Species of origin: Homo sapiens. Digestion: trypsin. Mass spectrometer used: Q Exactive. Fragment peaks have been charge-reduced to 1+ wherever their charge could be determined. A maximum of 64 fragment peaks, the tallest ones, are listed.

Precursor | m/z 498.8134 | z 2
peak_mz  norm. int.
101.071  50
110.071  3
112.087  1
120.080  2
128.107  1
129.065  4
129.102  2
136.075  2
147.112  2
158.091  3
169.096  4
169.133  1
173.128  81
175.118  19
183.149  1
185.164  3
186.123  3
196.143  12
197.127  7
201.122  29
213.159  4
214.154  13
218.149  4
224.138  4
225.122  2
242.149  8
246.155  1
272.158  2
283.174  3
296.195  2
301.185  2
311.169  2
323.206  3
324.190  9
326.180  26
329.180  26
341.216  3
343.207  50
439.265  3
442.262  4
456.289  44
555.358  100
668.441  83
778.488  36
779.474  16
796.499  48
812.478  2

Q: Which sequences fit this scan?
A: SLQIVLPAR
Match confidence: 0.99

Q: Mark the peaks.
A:
y1	175.12
y2	246.16
y3	343.21
y4	456.29
y5	555.36
y6	668.44
y7	796.50
b2	201.12
b3	329.18
b4	442.26
y1-NH3	158.09
y3-NH3	326.18
y4-NH3	439.27
y7-NH3	779.47
b3-H2O	311.17
a2	173.13
a3	301.19
internal PA	169.10
internal IV-CO	185.16
internal IV	213.16
internal LQ-CO	214.15
internal LQ	242.15
internal QIV	341.22
imm. Q	101.07
imm. R-NH3	112.09

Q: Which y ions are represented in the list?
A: y1, y2, y3, y4, y5, y6 and y7.

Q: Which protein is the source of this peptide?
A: DENN domain-containing protein 3 (DENND3, A2RUS2), residues 171 to 179.